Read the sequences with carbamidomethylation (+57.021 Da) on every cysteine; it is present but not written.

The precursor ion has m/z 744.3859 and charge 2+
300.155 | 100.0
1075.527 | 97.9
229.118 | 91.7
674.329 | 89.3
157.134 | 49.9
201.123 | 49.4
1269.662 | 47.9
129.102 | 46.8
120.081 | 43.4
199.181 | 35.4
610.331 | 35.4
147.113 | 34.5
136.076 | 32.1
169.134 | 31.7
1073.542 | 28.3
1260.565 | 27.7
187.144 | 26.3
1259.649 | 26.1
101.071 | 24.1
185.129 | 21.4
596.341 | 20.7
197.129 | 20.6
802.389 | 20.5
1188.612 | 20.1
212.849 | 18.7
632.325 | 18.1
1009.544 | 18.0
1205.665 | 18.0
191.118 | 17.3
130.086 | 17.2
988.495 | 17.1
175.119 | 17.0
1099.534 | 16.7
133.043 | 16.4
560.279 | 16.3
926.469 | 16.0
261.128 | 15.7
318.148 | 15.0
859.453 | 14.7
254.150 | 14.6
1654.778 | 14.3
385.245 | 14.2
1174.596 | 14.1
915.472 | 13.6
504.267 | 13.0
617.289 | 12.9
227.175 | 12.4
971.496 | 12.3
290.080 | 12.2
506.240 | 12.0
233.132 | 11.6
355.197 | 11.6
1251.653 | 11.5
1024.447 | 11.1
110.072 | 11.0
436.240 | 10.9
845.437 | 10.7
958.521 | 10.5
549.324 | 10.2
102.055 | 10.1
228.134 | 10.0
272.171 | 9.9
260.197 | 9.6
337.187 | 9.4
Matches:
  VEAISENIQEDIK	confident
Theoretical neutral mass: 1486.7515 Da
Cleavages seen: 9 of 12
Measured neutral mass: 1486.757 Da
Stretches of unproven order: V1-E2, N7-I8, E10-D11
Fragment matches: Q immonium 101.071, E immonium 102.055, y1-H2O 129.102, y1-NH3 130.086, y1 147.113, a2 201.123, b2 229.118, y2 260.197, b3 300.155, y4 504.267, y5 632.325, y7 859.453, y8 988.495, y9 1075.527, y10 1188.612, y11 1259.649

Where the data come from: Sampled organism(s): Nicotiana benthamiana. Conditions of this sample: material: leaf; extract: streptavidin-enriched biotinylated proteins; treatment: biotin labelling; method: Q Exactive HF, top7; pooled peak list. Proteins were subjected to digestion with trypsin. These are deconvoluted peaks, so an ion of higher charge, the precursor included, can appear at its 1+ m/z.